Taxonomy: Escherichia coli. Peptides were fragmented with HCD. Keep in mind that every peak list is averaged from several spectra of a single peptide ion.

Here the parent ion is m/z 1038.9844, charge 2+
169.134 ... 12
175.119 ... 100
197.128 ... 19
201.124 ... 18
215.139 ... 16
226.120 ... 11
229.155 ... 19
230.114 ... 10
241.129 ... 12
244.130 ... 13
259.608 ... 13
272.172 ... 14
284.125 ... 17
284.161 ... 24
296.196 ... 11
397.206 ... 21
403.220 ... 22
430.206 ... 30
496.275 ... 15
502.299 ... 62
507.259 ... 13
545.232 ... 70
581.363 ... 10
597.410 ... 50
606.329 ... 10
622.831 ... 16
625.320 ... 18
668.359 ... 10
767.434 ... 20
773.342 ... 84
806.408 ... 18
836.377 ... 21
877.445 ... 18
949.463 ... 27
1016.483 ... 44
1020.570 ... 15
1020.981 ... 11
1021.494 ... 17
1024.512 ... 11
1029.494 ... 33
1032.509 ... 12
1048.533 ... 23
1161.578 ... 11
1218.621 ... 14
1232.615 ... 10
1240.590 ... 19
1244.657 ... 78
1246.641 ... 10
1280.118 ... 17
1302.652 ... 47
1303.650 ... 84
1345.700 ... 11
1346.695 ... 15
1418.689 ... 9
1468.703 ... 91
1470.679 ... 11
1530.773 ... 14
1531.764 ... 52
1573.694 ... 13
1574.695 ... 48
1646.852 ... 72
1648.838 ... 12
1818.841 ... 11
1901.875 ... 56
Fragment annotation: y1 = 175.12 | b2-NH3 = 241.13 | b4 = 430.21 | y4 = 502.30 | b5 = 545.23 | b7 = 773.34
Sequence: TRGDDIDAAC[+15.9949]GQLAGDVIDR 0.90
Mods: oxidation on C10 | Formula: C82H137N27O34S | Share of listed intensity explained: 21% | Bond coverage: 5 of 19 | Protein match: Dual-specificity RNA methyltransferase RlmN (rlmN, P36979) | Taxon: Escherichia coli